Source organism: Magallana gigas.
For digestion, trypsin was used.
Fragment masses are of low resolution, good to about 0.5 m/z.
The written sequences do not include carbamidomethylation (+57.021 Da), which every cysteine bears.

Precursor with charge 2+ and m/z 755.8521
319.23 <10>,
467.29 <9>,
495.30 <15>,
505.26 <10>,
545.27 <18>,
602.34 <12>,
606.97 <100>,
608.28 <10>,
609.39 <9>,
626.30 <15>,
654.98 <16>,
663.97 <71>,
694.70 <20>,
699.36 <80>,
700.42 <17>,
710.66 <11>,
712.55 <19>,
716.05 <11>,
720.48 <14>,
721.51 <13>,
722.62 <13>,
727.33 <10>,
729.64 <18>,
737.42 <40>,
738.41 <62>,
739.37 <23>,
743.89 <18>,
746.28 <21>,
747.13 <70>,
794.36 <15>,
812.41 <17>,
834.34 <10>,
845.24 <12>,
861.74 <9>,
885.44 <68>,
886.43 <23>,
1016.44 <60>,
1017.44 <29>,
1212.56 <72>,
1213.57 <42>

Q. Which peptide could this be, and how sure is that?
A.
1. SPNPVMEGPGPEGSR	confident

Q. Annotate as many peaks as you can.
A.
319.23,y3
467.29,a5
495.30,b5
545.27,y5
602.34,y6
606.97,y12++
608.28,b6-H2O
626.30,b6
654.98,y13-H2O++
663.97,y13++
699.36,y7
700.42,y7 13C
712.55,y14++
727.33,a7
737.42,b7-H2O
747.13,p-H2O++
794.36,b8-H2O
812.41,b8
885.44,y9
886.43,y9 13C
1016.44,y10
1017.44,y10 13C
1212.56,y12
1213.57,y12 13C

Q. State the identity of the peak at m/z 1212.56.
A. m/z: 1212.56 | Ion: y12 | Description: the last 12 residues (PVMEGPGPEGSR), charge 1+

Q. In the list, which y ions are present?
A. y3, y5, y6, y7, y9, y10, y12, y13 and y14.

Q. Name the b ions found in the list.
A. b5, b6 and b8.

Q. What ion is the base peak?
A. The signal at m/z 606.97 corresponds to y12++, namely the last 12 residues (PVMEGPGPEGSR), charge 2+.